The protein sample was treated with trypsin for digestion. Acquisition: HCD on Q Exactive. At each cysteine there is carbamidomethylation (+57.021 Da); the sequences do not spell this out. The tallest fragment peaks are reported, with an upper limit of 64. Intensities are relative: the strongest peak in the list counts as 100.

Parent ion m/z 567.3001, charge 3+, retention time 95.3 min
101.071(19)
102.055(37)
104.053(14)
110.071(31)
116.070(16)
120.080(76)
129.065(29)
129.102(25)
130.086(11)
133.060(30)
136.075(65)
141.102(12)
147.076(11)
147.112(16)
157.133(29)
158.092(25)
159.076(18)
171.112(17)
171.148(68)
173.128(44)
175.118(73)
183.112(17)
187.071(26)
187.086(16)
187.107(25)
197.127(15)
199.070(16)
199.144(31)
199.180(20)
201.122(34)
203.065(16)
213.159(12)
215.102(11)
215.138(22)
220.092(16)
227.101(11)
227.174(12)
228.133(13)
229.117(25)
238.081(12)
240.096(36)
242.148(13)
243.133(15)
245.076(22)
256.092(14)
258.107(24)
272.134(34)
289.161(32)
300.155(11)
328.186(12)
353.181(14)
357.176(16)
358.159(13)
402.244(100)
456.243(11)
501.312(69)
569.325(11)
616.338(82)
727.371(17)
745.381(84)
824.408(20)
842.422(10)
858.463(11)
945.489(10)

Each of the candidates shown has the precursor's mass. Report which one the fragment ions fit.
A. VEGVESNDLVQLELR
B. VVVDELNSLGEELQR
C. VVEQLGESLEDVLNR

The answer is VVEQLGESLEDVLNR, option C.

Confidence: 99%
Fragment assignments:
y3	402.244
y6	745.381
y5	616.338
y1	175.118
y4	501.312
a2	171.148
int(SL-CO)	173.128
Imm-E	102.055
int(EQ-H2O)	240.096
int(SL)	201.122
y2-NH3	272.134
y2	289.161
b2	199.144
int(GE)	187.071
int(VE)	229.117
y1-NH3	158.092
int(DV-CO)	187.107
int(EQ)	258.107
int(LE-CO)	215.138
int(ED)	245.076
b8-H2O	824.408
Imm-Q	101.071
int(GE-CO)	159.076
int(SL-H2O)	183.112
y6-H2O	727.371
int(LG)	171.112
int(VEQ)	357.176
int(LE)	243.133
int(QL)	242.148
int(LED)	358.159
int(LN)	228.133
b3	328.186
int(VL)	213.159
y7	858.463
b4	456.243
int(LGE)	300.155
b5	569.325
int(DV)	215.102
y8	945.489
b8	842.422